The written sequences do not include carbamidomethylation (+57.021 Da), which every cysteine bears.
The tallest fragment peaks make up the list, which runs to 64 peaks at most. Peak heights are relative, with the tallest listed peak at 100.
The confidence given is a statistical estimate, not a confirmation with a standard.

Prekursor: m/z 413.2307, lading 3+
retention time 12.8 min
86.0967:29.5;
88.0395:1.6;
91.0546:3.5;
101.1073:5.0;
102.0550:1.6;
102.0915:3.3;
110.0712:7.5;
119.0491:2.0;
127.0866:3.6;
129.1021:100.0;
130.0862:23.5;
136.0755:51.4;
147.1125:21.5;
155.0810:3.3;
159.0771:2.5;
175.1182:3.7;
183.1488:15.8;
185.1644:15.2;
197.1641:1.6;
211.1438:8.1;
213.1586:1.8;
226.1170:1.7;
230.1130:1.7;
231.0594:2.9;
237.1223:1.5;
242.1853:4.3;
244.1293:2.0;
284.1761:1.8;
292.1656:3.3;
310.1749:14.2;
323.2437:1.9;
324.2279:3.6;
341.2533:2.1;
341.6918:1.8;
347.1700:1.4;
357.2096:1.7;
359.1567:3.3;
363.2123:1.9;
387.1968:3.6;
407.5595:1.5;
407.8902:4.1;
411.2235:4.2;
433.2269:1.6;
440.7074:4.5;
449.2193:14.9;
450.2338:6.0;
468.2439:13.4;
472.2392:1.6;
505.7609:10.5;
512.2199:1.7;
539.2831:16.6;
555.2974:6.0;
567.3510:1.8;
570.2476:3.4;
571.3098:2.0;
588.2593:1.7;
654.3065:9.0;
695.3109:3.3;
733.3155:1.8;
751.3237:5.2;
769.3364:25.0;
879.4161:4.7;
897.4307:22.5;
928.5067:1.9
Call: KVIKDDAGTYK 99%
Elemental formula: C55H92N14O18 | Monoisotopic mass: 1236.6714 Da | Explained intensity: 86% | Bonds covered: 10 of 10 | Source protein: NCAM (MEDL_9544, A0A8S3QLI7) | Organism: Mytilus edulis | Residues the ladder does not order: none
Fragment assignments:
86.0967:29.5 immonium L/I;
88.0395:1.6 immonium D;
91.0546:3.5 ?;
101.1073:5.0 a1;
102.0550:1.6 ?;
102.0915:3.3 ?;
110.0712:7.5 ?;
119.0491:2.0 ?;
127.0866:3.6 ?;
129.1021:100.0 y1-18;
130.0862:23.5 y1-17;
136.0755:51.4 immonium Y;
147.1125:21.5 y1;
155.0810:3.3 ?;
159.0771:2.5 GT internal;
175.1182:3.7 ?;
183.1488:15.8 ?;
185.1644:15.2 VI-28 internal;
197.1641:1.6 ?;
211.1438:8.1 b2-17;
213.1586:1.8 VI internal;
226.1170:1.7 y4-17^2;
230.1130:1.7 AGT internal;
231.0594:2.9 DD internal;
237.1223:1.5 ?;
242.1853:4.3 IK internal;
244.1293:2.0 KD internal;
284.1761:1.8 b5-17^2;
292.1656:3.3 y2-18;
310.1749:14.2 y2;
323.2437:1.9 b3-18;
324.2279:3.6 b3-17;
341.2533:2.1 b3;
341.6918:1.8 b6-17^2;
347.1700:1.4 ?;
357.2096:1.7 ?;
359.1567:3.3 KDD internal;
363.2123:1.9 ?;
387.1968:3.6 ?;
407.5595:1.5 prec-17^3;
407.8902:4.1 ?;
411.2235:4.2 y3;
433.2269:1.6 ?;
440.7074:4.5 y8-17^2;
449.2193:14.9 y8^2;
450.2338:6.0 y4-18;
468.2439:13.4 y4;
472.2392:1.6 IKDD internal;
505.7609:10.5 y9^2;
512.2199:1.7 ?;
539.2831:16.6 y5;
555.2974:6.0 y10^2;
567.3510:1.8 b5-17;
570.2476:3.4 ?;
571.3098:2.0 ?;
588.2593:1.7 ?;
654.3065:9.0 y6;
695.3109:3.3 ?;
733.3155:1.8 ?;
751.3237:5.2 y7-18;
769.3364:25.0 y7;
879.4161:4.7 y8-18;
897.4307:22.5 y8;
928.5067:1.9 b9

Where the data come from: The sample originates from Mytilus edulis. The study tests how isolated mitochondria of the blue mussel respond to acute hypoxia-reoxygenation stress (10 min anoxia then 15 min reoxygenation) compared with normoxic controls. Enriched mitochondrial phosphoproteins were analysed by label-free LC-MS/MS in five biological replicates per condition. Recorded for this sample: material: digestive gland mitochondria; extract: phosphoprotein enrichment; treatment: hypoxia-reoxygenation (10 min anoxia, 15 min reoxygenation). Digested with trypsin. MS/MS acquired on Q Exactive.